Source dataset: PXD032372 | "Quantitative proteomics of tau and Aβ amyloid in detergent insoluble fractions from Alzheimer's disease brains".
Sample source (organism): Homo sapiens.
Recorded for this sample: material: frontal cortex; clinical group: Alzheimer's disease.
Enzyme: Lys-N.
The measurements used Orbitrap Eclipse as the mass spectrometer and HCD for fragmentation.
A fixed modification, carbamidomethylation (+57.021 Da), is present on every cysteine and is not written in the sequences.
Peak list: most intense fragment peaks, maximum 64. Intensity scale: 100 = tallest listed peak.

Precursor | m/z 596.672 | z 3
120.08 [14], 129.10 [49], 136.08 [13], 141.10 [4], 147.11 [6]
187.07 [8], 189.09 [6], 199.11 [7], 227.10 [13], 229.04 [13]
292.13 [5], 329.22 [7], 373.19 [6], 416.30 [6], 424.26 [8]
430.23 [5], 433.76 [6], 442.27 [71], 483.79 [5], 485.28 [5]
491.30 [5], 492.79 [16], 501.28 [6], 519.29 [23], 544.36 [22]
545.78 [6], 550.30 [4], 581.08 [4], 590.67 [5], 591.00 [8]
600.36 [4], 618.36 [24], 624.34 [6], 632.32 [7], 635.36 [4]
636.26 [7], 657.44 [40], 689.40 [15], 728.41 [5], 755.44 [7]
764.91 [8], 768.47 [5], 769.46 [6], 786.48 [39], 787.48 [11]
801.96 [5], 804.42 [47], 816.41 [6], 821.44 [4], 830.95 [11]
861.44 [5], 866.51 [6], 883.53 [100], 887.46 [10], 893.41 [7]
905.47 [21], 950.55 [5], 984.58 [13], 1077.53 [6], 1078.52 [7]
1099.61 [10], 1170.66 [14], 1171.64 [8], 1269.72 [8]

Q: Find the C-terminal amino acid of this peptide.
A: Lysine, written K.

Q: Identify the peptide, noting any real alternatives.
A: {"KGFSVVADTPELQRIK": "99%"}

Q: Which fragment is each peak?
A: 883.53 -> y(7) | 442.27 -> y(7)^2 | 129.10 -> y(1)-H2O | 804.42 -> b(8) | 657.44 -> y(5) | 786.48 -> y(6) | 618.36 -> b(6) | 519.29 -> b(5) | 544.36 -> y(4) | 905.47 -> b(9) | 492.79 -> y(8)^2 | 689.40 -> b(7) | 120.08 -> Imm-F | 1170.66 -> y(10) | 227.10 -> internal PE | 984.58 -> y(8) | 1099.61 -> y(9) | 887.46 -> b(9)-H2O | 591.00 -> precursor-NH3^3 | 764.91 -> b(14)^2 | 187.07 -> internal AD | 1269.72 -> y(11) | 329.22 -> y(5)^2 | 199.11 -> internal TP | 147.11 -> y(1) | 866.51 -> y(7)-NH3 | 433.76 -> y(7)-NH3^2 | 769.46 -> y(6)-NH3 | 501.28 -> b(5)-H2O | 624.34 -> internal PELQR | 416.30 -> y(3) | 590.67 -> precursor-H2O^3 | 768.47 -> y(6)-H2O | 491.30 -> a(5) | 728.41 -> y(13)^2 | 292.13 -> internal GFS | 483.79 -> y(8)-H2O^2 | 600.36 -> b(6)-H2O | 635.36 -> y(11)^2 | 821.44 -> b(15)^2 | 550.30 -> y(9)^2

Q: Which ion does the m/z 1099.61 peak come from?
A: m/z 1099.61 = y(9); the last 9 residues (DTPELQRIK), charge 1+.

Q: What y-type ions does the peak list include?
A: y1, y3, y4, y5, y6, y7, y8, y9, y10, y11 and y13.

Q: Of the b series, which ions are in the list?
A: b5, b6, b7, b8, b9, b14 and b15.